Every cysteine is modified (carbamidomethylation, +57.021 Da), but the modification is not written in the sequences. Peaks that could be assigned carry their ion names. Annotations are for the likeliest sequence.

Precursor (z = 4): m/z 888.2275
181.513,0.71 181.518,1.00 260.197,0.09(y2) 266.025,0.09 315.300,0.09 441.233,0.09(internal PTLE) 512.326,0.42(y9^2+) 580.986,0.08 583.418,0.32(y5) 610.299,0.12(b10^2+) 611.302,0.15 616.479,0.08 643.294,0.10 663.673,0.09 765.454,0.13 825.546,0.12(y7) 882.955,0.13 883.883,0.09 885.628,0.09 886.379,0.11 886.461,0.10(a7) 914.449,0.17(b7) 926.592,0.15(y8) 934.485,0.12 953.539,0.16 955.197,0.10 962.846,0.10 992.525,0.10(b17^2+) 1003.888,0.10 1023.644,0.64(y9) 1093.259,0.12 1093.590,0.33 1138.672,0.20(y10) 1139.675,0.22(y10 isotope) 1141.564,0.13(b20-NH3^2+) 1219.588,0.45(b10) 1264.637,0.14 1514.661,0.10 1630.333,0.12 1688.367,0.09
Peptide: RLENCIQFGTPVLLENVGEELDPTLEPLLLK - 90%
Mods: only the fixed ones; Elemental formula: C159H261N39O50S; Calculated mass: 3548.8800 Da; Precursor error: +0.2 ppm; Share of listed intensity explained: 43%; Bond coverage: 9 of 30; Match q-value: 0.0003; Species: Chlamydomonas reinhardtii; Order not fixed by the main ion series: R1-Q7, F8-T10, P11-V17, G18-L21, L25-E26, P27-L29, L30-K31

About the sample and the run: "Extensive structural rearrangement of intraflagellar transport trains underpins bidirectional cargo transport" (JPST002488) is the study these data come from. organism=Chlamydomonas reinhardtii. The enzyme used for digestion was trypsin. The instrument used was Orbitrap Eclipse.